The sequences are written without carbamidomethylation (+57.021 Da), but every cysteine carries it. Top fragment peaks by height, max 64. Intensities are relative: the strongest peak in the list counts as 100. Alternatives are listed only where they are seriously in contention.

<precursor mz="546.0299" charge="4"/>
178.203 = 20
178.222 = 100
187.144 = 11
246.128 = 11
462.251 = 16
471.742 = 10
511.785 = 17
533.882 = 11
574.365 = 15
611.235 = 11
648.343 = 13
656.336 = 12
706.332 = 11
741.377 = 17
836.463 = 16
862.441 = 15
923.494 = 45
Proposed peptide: ITNEK(gg)GECIVSDFTIGRK
Estimated probability: 90%
PTMs: a diglycine remnant of ubiquitin on K5; Formula: C92H153N27O32S; Explained intensity: 47%; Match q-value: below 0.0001; From protein: Nuclear pore complex protein Nup98-Nup96 (NUP98, P52948); Precursor neutral mass: 2180.090 Da; Order not fixed by the main ion series: I1-E4, G6-E7, C8-I9, D12-F13, T14-K18
Ion assignments:
187.144 a2
462.251 y8^2
511.785 y9^2
574.365 y5
648.343 y11^2
741.377 y13^2
836.463 y7
862.441 y14^2
923.494 y8

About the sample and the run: In terms of species, the sample is from Homo sapiens. Recorded for this sample: strain: HEK293T; material: cells; extract: K-ε-GG ubiquitin remnant peptide enrichment. Proteins were proteolysed with trypsin. Tandem mass spectra were obtained on Orbitrap Fusion Lumos by means of HCD fragmentation.